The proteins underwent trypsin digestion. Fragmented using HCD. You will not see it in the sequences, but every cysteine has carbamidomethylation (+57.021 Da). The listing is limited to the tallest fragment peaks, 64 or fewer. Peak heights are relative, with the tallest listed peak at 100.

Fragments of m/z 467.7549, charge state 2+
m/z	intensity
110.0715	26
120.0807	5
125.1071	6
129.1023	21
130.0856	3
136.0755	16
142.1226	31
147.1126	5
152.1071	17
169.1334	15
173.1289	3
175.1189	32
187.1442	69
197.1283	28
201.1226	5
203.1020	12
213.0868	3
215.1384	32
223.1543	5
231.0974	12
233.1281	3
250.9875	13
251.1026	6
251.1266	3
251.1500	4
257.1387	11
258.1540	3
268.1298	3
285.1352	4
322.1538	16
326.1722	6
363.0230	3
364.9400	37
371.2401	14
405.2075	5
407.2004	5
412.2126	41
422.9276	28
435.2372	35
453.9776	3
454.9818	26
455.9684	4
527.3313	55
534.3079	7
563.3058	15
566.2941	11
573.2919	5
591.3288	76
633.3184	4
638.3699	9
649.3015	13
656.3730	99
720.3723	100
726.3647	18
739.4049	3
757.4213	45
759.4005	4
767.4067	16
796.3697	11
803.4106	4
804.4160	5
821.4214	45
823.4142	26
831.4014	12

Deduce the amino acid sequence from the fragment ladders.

The precursor m/z of 467.7549 at charge 2+ translates to a neutral mass of 933.495 Da.

The y ladder begins at 19.018 (water plus a proton) and is read from the C-terminus:
y1 175.1189: +156.1011 = R
y2 322.1538: +147.0349 = M(+15.99)
y3 435.2372: +113.0834 = L/I
y4 534.3079: +99.0707 = V
y5 591.3288: +57.0209 = G
y6 720.3723: +129.0435 = E
y7 821.4214: +101.0491 = T
Gap between the last y ion and the whole peptide (MH+): 113.08 = L/I

With a calculated mass of 933.495 Da, LTEGVLM(ox)R is the matched peptide. The steps do not tell L from I, so the letters chosen there are not shown by the ladders.

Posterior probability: 99%
Assigned peaks:
720.3723 y6+
656.3730 y6-CH4SO+
591.3288 y5+
187.1442 a2+
527.3313 y5-CH4SO+
821.4214 y7+
757.4213 y7-CH4SO+
435.2372 y3+
175.1189 y1+
215.1384 b2+
197.1283 b2-H2O+
322.1538 y2+
371.2401 y3-CH4SO+
534.3079 y4+
326.1722 b3-H2O+
803.4106 y7-H2O+
258.1540 y2-CH4SO+